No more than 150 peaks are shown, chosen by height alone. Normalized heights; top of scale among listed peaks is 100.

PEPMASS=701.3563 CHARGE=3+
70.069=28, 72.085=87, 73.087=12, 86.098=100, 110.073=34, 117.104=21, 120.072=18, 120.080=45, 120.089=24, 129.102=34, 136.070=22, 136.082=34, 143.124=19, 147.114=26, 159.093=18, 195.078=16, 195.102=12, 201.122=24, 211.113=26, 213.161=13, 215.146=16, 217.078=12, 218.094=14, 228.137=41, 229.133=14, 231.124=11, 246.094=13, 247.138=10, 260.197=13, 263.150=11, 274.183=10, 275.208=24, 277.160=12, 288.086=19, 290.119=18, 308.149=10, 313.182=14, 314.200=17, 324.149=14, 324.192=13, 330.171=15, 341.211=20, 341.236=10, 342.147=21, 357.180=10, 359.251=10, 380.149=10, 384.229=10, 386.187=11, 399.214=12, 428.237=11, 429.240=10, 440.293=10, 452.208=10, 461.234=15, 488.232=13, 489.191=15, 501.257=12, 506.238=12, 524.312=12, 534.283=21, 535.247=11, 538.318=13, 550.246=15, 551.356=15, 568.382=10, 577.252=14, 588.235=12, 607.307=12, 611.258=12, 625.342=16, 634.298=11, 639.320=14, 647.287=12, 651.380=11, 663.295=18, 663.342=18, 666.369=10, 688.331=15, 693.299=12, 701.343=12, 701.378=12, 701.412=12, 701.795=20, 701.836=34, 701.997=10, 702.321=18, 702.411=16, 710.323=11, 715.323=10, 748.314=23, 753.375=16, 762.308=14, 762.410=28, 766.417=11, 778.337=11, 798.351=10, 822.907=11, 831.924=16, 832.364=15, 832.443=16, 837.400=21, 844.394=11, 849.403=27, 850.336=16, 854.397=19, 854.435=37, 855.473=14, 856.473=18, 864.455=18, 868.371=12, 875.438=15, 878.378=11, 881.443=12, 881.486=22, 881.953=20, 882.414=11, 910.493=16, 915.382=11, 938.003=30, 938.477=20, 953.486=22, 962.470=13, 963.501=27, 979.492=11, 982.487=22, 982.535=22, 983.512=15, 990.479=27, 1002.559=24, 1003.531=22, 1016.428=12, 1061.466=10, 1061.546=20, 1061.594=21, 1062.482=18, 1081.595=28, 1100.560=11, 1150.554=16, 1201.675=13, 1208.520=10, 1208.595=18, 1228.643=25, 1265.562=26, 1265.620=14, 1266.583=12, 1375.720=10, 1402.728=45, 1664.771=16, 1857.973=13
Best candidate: VQLVGDDFFVTNTDYLKK - 0.99
PTMs: none
Mass error: -12.4 ppm
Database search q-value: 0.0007
Neutral mass: 2101.047 Da
Explained peaks: 86.098: imm. L/I; 120.080: imm. F; 228.137: b2; 129.102: y1-H2O; 938.003: y16^2; 1081.595: y9; 211.113: b2-NH3; 147.114: y1; 1228.643: y10; 275.208: y2; 881.486: y7; 982.535: y8; 1003.531: b9-H2O; 341.211: b3; 881.953: y15^2+i; 288.086: internal-GDD; 864.455: y7-NH3; 831.924: y14^2; 551.356: y4; 324.192: b3-NH3; 1857.973: y16-NH3; 701.378: parent^3; 881.443: y15^2; 710.323: b7-NH3; 822.907: y14-H2O^2; 1375.720: y11; 440.293: b4; 666.369: y5; 380.149: internal-TDY; 384.229: y6^2

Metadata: Sample details: organism: Lactobacillus reuteri; strain: ATCC 23272; material: cell pellet; time: 60 h growth; medium: MRS broth, anaerobic. Enzyme used for proteolysis: trypsin. Which instrument? TripleTOF 5600.